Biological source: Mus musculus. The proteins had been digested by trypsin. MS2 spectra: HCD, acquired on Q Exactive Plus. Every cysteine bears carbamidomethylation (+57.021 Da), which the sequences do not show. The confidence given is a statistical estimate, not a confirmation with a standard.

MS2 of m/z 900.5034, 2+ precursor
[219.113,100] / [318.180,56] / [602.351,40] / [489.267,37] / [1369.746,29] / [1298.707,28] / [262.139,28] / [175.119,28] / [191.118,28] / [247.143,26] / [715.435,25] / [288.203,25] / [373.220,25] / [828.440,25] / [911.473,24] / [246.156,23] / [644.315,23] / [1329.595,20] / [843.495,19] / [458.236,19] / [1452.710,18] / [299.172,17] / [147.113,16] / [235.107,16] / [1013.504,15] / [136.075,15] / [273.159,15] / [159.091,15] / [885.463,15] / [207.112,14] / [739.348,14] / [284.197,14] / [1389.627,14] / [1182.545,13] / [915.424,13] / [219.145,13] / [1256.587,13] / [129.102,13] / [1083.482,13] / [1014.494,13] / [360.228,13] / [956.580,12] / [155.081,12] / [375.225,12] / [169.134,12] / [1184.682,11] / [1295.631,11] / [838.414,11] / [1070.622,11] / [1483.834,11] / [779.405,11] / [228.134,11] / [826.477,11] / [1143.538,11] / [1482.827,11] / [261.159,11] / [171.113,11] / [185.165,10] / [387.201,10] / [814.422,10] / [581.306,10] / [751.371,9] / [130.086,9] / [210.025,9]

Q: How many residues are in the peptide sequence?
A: It has 16 residues.

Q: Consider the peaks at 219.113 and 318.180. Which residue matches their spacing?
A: The interval measures 99.067 and matches valine (V), residue mass 99.068.

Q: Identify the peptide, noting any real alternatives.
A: FAVLANNNLQILNIN(deam)K - near certain

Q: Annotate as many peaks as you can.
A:
* 129.102 = y1-18
* 130.086 = y1-17
* 147.113 = y1
* 171.113 = AV internal
* 191.118 = a2
* 219.113 = b2
* 228.134 = NL internal
* 262.139 = y2
* 284.197 = AVL internal
* 299.172 = LAN internal
* 318.180 = b3
* 375.225 = y3
* 489.267 = y4
* 602.351 = y5
* 715.435 = y6
* 843.495 = y7
* 956.580 = y8
* 1070.622 = y9
* 1298.707 = y11
* 1369.746 = y12
* 1482.827 = y13
* 1483.834 = y13 isotope

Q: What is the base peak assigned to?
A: m/z 219.113 represents b2, namely the first 2 residues (FA), charge 1+.

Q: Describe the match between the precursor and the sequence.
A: Using the theoretical m/z of 900.5043, one obtains an error of -1.0 ppm.